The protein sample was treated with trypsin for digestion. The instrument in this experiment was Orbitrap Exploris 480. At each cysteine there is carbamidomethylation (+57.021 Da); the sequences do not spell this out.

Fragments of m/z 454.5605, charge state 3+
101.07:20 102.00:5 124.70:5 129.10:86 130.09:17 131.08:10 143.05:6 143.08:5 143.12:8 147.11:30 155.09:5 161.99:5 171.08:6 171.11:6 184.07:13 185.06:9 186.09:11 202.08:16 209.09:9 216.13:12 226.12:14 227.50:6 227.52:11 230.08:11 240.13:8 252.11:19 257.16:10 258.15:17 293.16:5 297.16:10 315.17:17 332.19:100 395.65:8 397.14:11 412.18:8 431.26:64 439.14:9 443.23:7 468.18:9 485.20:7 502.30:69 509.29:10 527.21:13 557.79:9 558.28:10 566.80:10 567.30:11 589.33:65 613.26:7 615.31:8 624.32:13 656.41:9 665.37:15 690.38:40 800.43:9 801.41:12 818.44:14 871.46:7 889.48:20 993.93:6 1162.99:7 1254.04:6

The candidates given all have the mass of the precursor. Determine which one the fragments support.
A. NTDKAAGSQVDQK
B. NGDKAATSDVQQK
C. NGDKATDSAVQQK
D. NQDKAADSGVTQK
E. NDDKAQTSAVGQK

Option E. For the b and y ions, the match counts are 2 for A, 3 for B, 3 for C, 2 for D and 13 for E.

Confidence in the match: 99%
Annotation:
* 101.07 = immonium Q
* 129.10 = y1-H2O
* 130.09 = y1-NH3
* 143.12 = AV-CO internal
* 147.11 = y1
* 171.11 = AV internal
* 186.09 = GQ internal
* 202.08 = a2
* 216.13 = y4++
* 230.08 = b2
* 257.16 = y2-H2O
* 258.15 = y2-NH3
* 315.17 = y3-NH3
* 332.19 = y3
* 431.26 = y4
* 443.23 = DKAQ internal
* 502.30 = y5
* 509.29 = y10++
* 527.21 = b5-NH3
* 557.79 = y11-H2O++
* 558.28 = y11-NH3++
* 566.80 = y11++
* 567.30 = y11++ iso1
* 589.33 = y6
* 615.31 = y12-H2O++
* 624.32 = y12++
* 690.38 = y7
* 800.43 = y8-H2O
* 801.41 = y8-NH3
* 818.44 = y8
* 871.46 = y9-H2O
* 889.48 = y9